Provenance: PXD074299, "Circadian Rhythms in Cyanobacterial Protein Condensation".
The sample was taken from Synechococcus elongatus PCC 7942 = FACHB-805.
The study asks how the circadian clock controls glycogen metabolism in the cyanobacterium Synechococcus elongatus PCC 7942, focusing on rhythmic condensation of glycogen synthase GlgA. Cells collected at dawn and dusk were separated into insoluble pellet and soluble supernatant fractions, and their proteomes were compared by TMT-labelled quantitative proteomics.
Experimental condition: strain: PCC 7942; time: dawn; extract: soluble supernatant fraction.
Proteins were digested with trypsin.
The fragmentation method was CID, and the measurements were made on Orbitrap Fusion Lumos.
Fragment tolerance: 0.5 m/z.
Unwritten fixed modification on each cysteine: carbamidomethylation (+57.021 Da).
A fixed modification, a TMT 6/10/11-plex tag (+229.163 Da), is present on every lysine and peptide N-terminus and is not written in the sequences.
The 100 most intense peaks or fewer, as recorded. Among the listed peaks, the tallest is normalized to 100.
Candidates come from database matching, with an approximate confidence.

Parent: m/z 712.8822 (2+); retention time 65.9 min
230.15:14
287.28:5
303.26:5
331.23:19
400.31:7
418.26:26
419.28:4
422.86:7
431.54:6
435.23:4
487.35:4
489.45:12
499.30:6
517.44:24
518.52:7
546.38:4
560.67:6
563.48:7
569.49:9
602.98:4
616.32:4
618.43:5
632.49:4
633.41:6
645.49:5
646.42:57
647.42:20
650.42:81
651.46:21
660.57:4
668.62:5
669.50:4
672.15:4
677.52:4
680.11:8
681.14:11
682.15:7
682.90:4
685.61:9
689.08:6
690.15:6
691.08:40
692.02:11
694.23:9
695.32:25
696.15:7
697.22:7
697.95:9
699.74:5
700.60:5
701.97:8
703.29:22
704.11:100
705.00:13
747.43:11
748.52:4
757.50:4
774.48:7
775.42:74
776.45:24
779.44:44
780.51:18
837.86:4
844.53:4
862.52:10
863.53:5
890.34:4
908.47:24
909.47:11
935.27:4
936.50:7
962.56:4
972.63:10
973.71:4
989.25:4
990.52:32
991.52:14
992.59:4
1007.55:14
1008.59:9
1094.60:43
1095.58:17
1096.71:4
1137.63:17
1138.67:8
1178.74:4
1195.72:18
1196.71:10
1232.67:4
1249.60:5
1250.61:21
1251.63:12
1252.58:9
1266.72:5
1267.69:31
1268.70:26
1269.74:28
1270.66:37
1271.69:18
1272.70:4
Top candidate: TSVEESQFLR (high, 99%)
Molecular formula: C59[13C]4H102N15[15N]O21; Precursor mass error: -0.8 ppm; Bond coverage: 9 of 9; Source protein: Uncharacterized protein (SEA0044, Q8GIS8); Residues: 63-72; Organism: Synechococcus elongatus; Observed mass: 1423.750 Da; Cleavage: one end was not made by the enzyme
Peak identities:
m/z 704.11: prec-H2O++
m/z 650.42: y5
m/z 775.42: b5
m/z 646.42: b4
m/z 779.44: y6
m/z 1094.60: y9
m/z 990.52: b7
m/z 418.26: b2
m/z 517.44: b3
m/z 908.47: y7
m/z 776.45: b5 iso1
m/z 651.46: y5 iso1
m/z 1250.61: b9
m/z 647.42: b4 iso1
m/z 331.23: b1
m/z 780.51: y6 iso1
m/z 1137.63: b8
m/z 1095.58: y9 iso1
m/z 991.52: b7 iso1
m/z 1007.55: y8
m/z 1251.63: b9 iso1
m/z 489.45: a3
m/z 909.47: y7 iso1
m/z 747.43: a5
m/z 862.52: b6
m/z 1008.59: y8 iso1
m/z 1138.67: b8 iso1
m/z 563.48: y4
m/z 400.31: b2-H2O
m/z 518.52: b3 iso1
m/z 499.30: b3-H2O
m/z 633.41: y5-NH3
m/z 863.53: b6 iso1
m/z 303.26: a1
m/z 618.43: a4
m/z 435.23: y3
m/z 962.56: a7
m/z 844.53: b6-H2O
m/z 419.28: b2 iso1
m/z 757.50: b5-H2O
m/z 546.38: y4-NH3
m/z 1232.67: b9-H2O